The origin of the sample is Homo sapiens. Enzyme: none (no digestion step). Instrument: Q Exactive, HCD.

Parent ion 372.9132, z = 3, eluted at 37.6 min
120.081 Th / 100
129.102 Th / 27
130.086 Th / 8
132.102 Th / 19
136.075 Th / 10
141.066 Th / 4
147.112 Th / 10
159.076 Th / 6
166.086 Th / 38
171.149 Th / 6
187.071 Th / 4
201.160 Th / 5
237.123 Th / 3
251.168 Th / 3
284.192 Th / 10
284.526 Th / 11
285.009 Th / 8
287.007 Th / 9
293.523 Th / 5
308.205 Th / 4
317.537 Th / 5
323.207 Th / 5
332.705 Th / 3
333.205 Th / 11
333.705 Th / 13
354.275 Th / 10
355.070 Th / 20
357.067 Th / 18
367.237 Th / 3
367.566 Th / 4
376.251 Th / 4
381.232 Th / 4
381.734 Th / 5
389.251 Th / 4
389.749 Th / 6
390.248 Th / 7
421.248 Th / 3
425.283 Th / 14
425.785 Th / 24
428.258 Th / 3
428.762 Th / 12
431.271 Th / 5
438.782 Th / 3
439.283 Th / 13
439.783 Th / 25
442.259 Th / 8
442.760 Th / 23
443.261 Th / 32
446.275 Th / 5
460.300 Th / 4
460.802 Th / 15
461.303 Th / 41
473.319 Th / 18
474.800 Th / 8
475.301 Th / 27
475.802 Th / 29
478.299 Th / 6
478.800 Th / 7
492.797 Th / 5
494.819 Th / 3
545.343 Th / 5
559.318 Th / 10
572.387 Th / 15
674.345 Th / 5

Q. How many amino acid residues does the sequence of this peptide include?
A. 10 amino acid residues.

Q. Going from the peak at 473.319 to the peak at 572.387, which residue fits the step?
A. Gap of 99.068 observed, consistent with residue mass 99.068 for valine (V).

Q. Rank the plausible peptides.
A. KLGFVVGRLK
Probability correct: 99%

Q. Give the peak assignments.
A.
120.081  immonium F
129.102  y1-H2O
130.086  y1-NH3
147.112  y1
367.237  precursor-NH3+++
446.275  b4
473.319  y4
494.819  y9++
545.343  b5
572.387  y5